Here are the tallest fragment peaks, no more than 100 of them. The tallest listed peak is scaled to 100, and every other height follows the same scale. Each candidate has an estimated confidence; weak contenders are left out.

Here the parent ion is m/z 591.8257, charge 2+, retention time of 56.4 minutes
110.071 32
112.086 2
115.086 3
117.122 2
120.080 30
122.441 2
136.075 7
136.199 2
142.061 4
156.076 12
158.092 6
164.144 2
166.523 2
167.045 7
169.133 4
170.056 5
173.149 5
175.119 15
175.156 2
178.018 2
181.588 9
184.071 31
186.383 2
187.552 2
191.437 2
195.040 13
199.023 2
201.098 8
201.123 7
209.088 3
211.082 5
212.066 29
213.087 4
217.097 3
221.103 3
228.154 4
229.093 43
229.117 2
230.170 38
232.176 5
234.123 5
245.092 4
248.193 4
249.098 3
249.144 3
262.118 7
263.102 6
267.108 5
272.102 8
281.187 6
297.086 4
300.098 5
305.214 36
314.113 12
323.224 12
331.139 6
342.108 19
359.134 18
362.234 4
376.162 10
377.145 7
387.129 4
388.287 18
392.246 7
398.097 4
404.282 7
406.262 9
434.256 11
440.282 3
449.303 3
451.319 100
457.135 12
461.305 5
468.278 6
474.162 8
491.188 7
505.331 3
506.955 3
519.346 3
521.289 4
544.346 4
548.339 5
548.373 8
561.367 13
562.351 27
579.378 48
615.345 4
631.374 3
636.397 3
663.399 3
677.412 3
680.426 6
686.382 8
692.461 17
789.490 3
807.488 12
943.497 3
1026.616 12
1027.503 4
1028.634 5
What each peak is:
mz,ion
451.319,y1
579.378,y2
692.461,y3
807.488,y4
229.093,b2
376.162,b3
491.188,b4
561.367,y2-18
562.351,y2-17
211.082,b2-18
212.066,b2-17
359.134,b3-17
474.162,b4-17
201.098,a2
377.145,int(NFD)
120.080,imm F
305.214,intact tag
Best match: NNFDIQK(tmtpro)
Assignment confidence: 0.98
Theoretical neutral mass: 1181.6365 Da
Share of listed intensity explained: 44%
Backbone bonds with an ion: 5 of 6
Residues the ladder does not order: none

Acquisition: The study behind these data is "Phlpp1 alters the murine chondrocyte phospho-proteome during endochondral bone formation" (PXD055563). The sample was sourced from Mus musculus. Experimental condition: material: chondrocytes; extract: total protein (unenriched); fraction: 06. Digestion enzyme: trypsin. MS used: Orbitrap Fusion Lumos.